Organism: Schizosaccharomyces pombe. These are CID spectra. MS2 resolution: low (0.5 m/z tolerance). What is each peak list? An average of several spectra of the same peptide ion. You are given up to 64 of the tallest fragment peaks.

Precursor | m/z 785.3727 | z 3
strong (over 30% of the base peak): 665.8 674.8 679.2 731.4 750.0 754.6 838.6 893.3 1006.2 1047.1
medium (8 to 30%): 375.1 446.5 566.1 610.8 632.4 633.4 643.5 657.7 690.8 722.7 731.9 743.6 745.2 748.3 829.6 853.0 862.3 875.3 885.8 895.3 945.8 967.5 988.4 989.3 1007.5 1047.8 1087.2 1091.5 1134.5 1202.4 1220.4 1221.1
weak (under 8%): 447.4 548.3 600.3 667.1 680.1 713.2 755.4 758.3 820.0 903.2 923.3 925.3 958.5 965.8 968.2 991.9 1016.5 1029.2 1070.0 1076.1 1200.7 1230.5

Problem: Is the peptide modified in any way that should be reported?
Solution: None.

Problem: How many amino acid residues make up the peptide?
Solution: Residue count: 20.

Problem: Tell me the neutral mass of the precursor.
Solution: Mass (neutral) 2353.096 Da, computed as (m/z − 1.00728) × 3.

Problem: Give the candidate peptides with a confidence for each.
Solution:
  WDTYLTLLQEDNTEGEALDK 99%

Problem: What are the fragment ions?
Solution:
ion	m/z
y3 +LDK	375.1
y8	862.3
y10 +DN	1091.5
y11 +E	1220.4
y11++	610.8
y12++ +Q	674.8
y13++ +L	731.4
y15++ +TL	838.6
y16++ +L	895.3
b4	566.1
b5 +L	679.2
b7 +TL	893.3
b9 +LQ	1134.5
b10++ +E	632.4
b18++	1047.1
y11-H2O	1202.4
y12-H2O++	665.8
y16-H2O++	885.8
y17-H2O++	967.5
b7-H2O	875.3
b8-H2O	988.4
b14-H2O++	853.0
b16-H2O++	945.8
b5 isotope	680.1
b8-H2O isotope	989.3

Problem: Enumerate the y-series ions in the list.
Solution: y3, y8, y10, y11, y12, y13, y15 and y16.

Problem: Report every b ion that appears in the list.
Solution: b4, b5, b7, b9, b10 and b18.

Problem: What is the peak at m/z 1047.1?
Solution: What appears at m/z 1047.1 is b18++, namely the first 18 residues (WDTYLTLLQEDNTEGEAL), charge 2+.